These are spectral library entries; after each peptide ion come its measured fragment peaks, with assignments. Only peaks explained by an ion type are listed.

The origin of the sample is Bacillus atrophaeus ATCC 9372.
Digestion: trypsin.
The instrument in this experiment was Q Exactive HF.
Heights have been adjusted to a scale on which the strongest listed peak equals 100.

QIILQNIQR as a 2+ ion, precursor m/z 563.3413
84.04	7	imm(Q-17)
86.10	100	imm(L/I)
175.12	16	y1
214.15	20	a2
224.14	16	b2-18
242.15	14	b2
337.22	9	b3-18
338.21	10	b3-17
355.23	9	b3
530.30	11	y4
554.33	25	p-18^2+
658.36	25	y5
771.44	33	y6
884.52	34	y7
Estimated probability: 0.99